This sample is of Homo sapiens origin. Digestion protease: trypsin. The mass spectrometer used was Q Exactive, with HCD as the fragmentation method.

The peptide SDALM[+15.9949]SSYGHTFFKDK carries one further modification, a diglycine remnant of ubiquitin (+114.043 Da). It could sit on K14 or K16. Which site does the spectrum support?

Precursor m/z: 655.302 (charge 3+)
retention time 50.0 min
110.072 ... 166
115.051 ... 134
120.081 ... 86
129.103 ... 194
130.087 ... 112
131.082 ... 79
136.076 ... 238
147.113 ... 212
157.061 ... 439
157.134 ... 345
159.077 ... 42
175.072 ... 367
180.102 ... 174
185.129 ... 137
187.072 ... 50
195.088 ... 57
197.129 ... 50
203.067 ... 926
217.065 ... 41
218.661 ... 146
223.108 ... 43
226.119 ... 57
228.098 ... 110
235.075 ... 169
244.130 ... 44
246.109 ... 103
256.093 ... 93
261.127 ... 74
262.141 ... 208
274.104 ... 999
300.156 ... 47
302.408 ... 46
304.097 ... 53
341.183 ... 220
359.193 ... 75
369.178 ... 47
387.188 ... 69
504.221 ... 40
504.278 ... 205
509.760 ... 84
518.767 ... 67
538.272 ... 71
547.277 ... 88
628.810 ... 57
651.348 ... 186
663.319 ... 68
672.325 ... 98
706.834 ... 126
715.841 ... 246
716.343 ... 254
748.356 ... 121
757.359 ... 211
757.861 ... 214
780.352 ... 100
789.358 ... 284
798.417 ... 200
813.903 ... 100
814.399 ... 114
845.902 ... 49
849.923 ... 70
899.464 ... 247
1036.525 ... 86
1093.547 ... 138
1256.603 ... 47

Result: site K14, SDALM[+15.9949]SSYGHTFFK[+114.0429]DK. Placement on K14 fits y1 at 147.113 and y2 at 262.141; placement on K16 does not.

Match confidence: secure
Peaks accounted for: 274.104 is b3 | 203.067 is b2 | 175.072 is a2 | 157.134 is int. AL-CO | 789.358 is y12^2 | 716.343 is y11^2+i | 899.464 is y6 | 715.841 is y11^2 | 136.076 is Imm-Y | 757.861 is y12-CH4SO^2+i | 147.113 is y1 | 757.359 is y12-CH4SO^2 | 262.141 is y2 | 504.278 is y3 | 798.417 is y5 | 129.103 is y1-H2O | 651.348 is y4 | 235.075 is int. M[+15.9949]S | 110.072 is Imm-H | 1093.547 is y8 | 185.129 is int. AL | 706.834 is y11-H2O^2 | 814.399 is y13-CH4SO^2+i | 130.087 is y1-NH3 | 246.109 is a3 | 813.903 is y13-CH4SO^2 | 780.352 is y12-H2O^2 | 672.325 is y10^2 | 256.093 is b3-H2O | 547.277 is y8^2 | 120.081 is Imm-F | 1036.525 is y7 | 509.760 is y7-H2O^2 | 359.193 is a4 | 261.127 is int. LM[+15.9949] | 538.272 is y8-H2O^2 | 387.188 is b4 | 663.319 is y10-H2O^2 | 518.767 is y7^2 | 628.810 is y9^2 | 195.088 is int. GH | 187.072 is int. DA | 845.902 is y13^2 | 300.156 is int. DAL | 1256.603 is y9 | 369.178 is b4-H2O | 244.130 is y2-H2O | 159.077 is int. DA-CO | 217.065 is int. M[+15.9949]S-H2O